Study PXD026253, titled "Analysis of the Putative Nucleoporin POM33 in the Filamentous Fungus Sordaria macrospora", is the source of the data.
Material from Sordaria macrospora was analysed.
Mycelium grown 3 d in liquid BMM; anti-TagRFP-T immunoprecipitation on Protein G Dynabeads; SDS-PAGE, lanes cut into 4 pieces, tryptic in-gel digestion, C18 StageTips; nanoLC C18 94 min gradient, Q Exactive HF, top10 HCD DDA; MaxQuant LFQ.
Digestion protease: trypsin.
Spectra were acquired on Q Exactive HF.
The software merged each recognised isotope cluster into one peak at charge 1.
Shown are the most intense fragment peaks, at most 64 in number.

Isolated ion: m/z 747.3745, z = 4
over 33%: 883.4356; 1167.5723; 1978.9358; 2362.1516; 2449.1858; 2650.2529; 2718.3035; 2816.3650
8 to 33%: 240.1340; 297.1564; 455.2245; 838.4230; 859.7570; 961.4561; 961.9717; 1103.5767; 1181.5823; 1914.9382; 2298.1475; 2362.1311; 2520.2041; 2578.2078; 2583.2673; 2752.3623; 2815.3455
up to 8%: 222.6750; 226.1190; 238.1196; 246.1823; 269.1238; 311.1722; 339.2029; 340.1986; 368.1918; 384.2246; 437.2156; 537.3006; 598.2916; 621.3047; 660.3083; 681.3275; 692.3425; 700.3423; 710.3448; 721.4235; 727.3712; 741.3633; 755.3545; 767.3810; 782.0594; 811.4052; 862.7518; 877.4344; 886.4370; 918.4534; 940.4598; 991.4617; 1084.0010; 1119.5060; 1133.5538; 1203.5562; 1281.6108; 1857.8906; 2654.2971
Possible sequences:
#1 VAPAAGASPSAK[Carbamidomethyl]PQYTQHPM[Oxidation]SDAIGSFVK (25%)
#2 VAPAAGASPSAKPQYTQH[Carbamidomethyl]PM[Oxidation]SDAIGSFVK (15%)
The doubt is over which residue is modified.
Explained peaks (best match): 226.1190: internal-PQ, 240.1340: internal-APA, 246.1823: y(2), 297.1564: internal-PAAG, 311.1722: internal-APAA, 339.2029: b(4), 368.1918: internal-PAAGA, 455.2245: internal-PAAGAS, 537.3006: y(5), 721.4235: y(7), 727.3712: b(15)++, 767.3810: y(14)++, 859.7570: y(24)+++, 883.4356: y(25)+++, 961.4561: y(17)++, 1103.5767: y(11)-CH4SO, 1133.5538: b(22)++, 1167.5723: y(11), 1181.5823: y(21)++, 2298.1475: y(21)-CH4SO, 2362.1516: y(21), 2449.1858: y(22), 2520.2041: y(23), 2752.3623: y(27)-CH4SO, 2816.3650: y(27)